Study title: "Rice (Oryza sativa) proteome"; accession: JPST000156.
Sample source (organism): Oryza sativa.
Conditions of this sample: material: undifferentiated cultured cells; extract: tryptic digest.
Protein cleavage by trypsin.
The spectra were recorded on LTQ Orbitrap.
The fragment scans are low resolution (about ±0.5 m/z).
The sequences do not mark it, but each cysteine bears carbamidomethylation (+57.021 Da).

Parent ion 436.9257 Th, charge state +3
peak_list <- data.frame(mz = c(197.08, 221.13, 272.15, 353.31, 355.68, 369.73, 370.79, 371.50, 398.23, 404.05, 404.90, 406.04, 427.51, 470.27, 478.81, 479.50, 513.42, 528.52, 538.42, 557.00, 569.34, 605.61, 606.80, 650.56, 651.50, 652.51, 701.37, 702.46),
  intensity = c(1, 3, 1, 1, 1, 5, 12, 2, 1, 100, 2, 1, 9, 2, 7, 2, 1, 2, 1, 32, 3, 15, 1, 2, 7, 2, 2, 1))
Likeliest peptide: VPGVTDVQLKPR
Confidence: 0.99
Molecular formula: C58H101N17O17 | Measured neutral mass: 1307.755 Da
Matched peaks:
370.79: y_6^2
404.05: y_11^3
478.81: y_8^2
557.00: y_10^2
569.34: b_6
605.61: y_11^2